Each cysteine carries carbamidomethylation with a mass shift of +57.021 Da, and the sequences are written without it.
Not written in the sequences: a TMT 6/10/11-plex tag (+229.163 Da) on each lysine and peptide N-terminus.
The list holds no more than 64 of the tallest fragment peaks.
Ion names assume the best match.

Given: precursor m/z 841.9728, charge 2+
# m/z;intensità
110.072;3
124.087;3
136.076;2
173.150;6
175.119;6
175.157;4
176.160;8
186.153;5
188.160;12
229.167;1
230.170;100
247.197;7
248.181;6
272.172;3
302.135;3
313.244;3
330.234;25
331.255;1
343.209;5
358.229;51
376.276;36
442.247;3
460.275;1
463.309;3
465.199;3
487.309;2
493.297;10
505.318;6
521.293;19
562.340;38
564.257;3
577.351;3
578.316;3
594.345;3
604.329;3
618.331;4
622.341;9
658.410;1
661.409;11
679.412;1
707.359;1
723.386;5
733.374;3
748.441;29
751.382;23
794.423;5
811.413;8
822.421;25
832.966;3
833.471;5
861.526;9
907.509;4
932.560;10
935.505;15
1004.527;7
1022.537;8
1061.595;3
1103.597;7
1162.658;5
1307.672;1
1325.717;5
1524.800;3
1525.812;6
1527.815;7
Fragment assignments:
ion	m/z
intact tag	230.17
b1	358.23
y3	562.34
y1	376.28
y5	748.44
b5	822.42
a1	330.23
b4	751.38
b2	521.29
b6	935.51
y4	661.41
a2	493.30
y7	932.56
b3	622.34
y6	861.53
b7	1022.54
b7-H2O	1004.53
b8-H2O	1103.60
y2	505.32
prec-H2O++ isotope	833.47
y10	1325.72
a4	723.39
y9	1162.66
a5	794.42
a6	907.51
internal-YTEA	465.20
b4-H2O	733.37
a3	594.35
internal-TEA	302.14
prec-H2O++	832.97
b3-H2O	604.33
y2-H2O	487.31
imm. Y	136.08
b10	1307.67
Best candidate: QYTEAISVGEK
Probability correct: 99%
Modified residues: only the fixed ones
Calculated mass: 1681.9292 Da
Explained intensity: 80%
Bonds covered: 10 of 10
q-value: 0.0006
Source protein: CCR4-NOT transcription complex subunit 10 (Cnot10, Q8BH15)
Organism: Mus musculus

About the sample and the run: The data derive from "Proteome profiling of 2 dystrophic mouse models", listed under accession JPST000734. The sample material stems from Mus musculus. Conditions of this sample: strain: C57BL/6 background; material: tibialis anterior muscle; health: mixed: healthy and Duchenne muscular dystrophy models; time: 16 weeks of age; multiplexed genotypes: wild type, mdx, mdx52 (3 mice each); fraction: IEF fraction 52. The protease used was trypsin. Tandem mass spectra were obtained on Q Exactive by means of HCD fragmentation.